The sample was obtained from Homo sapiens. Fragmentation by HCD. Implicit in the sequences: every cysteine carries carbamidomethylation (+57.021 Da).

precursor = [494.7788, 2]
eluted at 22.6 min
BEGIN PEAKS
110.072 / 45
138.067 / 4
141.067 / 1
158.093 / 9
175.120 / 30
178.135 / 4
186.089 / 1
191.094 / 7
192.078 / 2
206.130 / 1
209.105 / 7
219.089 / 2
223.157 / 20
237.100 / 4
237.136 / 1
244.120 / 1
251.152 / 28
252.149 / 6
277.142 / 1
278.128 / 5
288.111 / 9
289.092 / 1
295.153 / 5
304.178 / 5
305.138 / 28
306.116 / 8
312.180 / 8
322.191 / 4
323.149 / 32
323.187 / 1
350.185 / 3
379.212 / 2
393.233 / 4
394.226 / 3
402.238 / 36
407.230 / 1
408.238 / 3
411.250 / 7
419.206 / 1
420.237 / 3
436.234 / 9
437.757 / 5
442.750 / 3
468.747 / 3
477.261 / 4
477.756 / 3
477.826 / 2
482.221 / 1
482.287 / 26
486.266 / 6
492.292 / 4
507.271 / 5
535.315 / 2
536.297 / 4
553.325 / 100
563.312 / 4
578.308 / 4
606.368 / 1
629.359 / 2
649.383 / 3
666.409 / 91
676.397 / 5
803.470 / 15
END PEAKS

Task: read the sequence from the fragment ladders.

Precursor m/z = 494.7788, charge = 2+, neutral mass = 987.543 Da.

Starting from water plus a proton (19.018), the y series reads from the C-terminus:
y1 175.120: +156.102 = R
y2 312.180: +137.060 = H
y3 411.250: +99.070 = V
y4 482.287: +71.037 = A
y5 553.325: +71.038 = A
y6 666.409: +113.084 = L/I
y7 803.470: +137.061 = H
Taking the last y ion from MH+ leaves 185.08 = possibly A + N, or G + Q

b series, reading in from the N-terminus, initial value a proton (1.007):
b2 186.089: +185.082 = possibly A + N, or G + Q
b3 323.149: +137.060 = H
b4 436.234: +113.085 = L/I
b5 507.271: +71.037 = A
b6 578.308: +71.037 = A
Gap from the last b ion to MH+ - H2O: 392.23 = residues left unassigned

Result: (185.082 Da)HLAAVHR, incomplete where a mass is shown. L is written for L/I.

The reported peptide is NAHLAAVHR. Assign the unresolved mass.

Gap 185.082 -> NA (185.080)
The peptide's calculated mass is 987.536 Da.

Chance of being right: 99%
Ions assigned:
110.072  immonium H
158.093  a2
175.120  y1
186.089  b2
209.105  internal AH
223.157  internal HL-CO
237.136  internal VH
251.152  internal HL
295.153  a3
305.138  b3-H2O
312.180  y2
322.191  internal AHL
323.149  b3
379.212  internal AAVH
394.226  y3-NH3
402.238  y7++
408.238  a4
411.250  y3
419.206  b4-NH3
436.234  b4
437.757  y8++
482.287  y4
486.266  prec-NH3++
507.271  b5
536.297  y5-NH3
553.325  y5
578.308  b6
649.383  y6-NH3
666.409  y6
803.470  y7